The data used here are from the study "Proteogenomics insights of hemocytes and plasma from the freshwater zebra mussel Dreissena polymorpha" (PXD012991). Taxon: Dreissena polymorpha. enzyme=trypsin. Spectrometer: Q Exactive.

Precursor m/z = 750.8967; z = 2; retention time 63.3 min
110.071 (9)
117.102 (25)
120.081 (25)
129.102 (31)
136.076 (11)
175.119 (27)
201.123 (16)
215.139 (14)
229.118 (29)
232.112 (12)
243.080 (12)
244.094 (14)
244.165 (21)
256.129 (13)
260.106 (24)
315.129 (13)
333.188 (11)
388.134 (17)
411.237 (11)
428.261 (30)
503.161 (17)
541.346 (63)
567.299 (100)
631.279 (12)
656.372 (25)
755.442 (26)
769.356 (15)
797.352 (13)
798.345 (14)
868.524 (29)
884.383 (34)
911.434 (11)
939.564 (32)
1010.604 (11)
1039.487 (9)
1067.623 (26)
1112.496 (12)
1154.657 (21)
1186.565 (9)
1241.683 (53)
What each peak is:
y1 +R: 175.119
y4 +PGV: 428.261
y5 +L: 541.346
y6 +D: 656.372
y7 +V: 755.442
y8 +L: 868.524
y9 +A: 939.564
y10 +A: 1010.604
y11 +G: 1067.623
y12 +S: 1154.657
y13 +S: 1241.683
b2 +VC[Carbamidomethyl]: 260.106
y4-17: 411.237
a2: 232.112
DL-28 internal: 201.123
DL internal: 229.118
Assignment: VC[Carbamidomethyl]SSGAALVDLPGVR
P(correct): 99%
Mods: carbamidomethylation on C2; Precursor error: +1.5 ppm; Intensity explained: 48%; Cleavages seen: 11 of 14; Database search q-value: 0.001; Neutral mass: 1499.779 Da; Specificity: one end was not made by the enzyme; Order not shown by the fragments: V1-C2, P12-V14